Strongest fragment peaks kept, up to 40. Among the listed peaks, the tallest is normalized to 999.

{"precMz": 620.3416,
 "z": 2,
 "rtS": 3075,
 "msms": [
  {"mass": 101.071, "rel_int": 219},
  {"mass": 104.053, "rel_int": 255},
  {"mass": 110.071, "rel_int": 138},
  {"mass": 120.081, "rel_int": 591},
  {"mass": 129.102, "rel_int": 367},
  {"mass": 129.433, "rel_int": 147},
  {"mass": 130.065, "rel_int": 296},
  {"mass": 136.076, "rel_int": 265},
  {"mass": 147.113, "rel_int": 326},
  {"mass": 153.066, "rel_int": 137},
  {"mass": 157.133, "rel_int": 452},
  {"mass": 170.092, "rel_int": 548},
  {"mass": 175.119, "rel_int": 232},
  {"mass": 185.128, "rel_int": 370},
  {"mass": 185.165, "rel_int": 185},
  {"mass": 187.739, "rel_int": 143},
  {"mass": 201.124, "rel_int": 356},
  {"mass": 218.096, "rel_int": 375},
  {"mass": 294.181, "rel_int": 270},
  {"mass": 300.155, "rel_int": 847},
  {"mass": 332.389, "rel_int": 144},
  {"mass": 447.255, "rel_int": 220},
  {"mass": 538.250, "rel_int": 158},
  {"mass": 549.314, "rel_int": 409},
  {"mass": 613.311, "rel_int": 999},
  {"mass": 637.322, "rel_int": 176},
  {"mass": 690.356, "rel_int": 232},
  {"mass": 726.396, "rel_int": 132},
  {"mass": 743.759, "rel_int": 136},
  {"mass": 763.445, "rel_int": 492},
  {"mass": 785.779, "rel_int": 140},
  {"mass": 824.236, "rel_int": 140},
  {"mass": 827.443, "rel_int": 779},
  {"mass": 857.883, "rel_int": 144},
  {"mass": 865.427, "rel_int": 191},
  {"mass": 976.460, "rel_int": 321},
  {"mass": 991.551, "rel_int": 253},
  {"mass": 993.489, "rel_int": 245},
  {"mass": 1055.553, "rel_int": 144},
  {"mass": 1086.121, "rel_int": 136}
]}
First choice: ALDITLPM[Oxidation]PPR (very strong, 99%)
Modifications: oxidation on M8 | Molecular formula: C55H94N14O16S | Bond coverage: 6 of 10 | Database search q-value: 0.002 | Source protein: Proline-rich 28 kDa antigen (mtc28, P9WIM9) | Measured neutral mass: 1238.669 Da
Matched peaks: 613.31 = y5; 300.16 = b3; 827.44 = y7; 763.45 = y7-CH4SO; 157.13 = a2; 549.31 = y5-CH4SO; 185.13 = b2; 104.05 = M immonium; 991.55 = y9-CH4SO; 175.12 = y1; 1055.55 = y9; 726.40 = y6
Likely interfering peptide: NMQDLVEDFK [z=2] - 147.11 = y1; 294.18 = y2; 538.25 = y4; 637.32 = y5; 865.43 = y7; 993.49 = y8

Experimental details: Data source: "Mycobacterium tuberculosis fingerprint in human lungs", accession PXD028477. The study's record names Homo sapiens and Mycobacterium tuberculosis H37Rv. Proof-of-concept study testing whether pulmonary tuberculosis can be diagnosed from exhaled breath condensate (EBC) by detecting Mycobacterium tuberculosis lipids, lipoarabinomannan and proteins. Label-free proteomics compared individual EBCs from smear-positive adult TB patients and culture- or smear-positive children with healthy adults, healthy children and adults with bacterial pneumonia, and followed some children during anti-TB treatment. The sample: material: exhaled breath condensate; extract: total protein, trypsin digest. The protease here was trypsin. Data acquired on Q Exactive HF-X.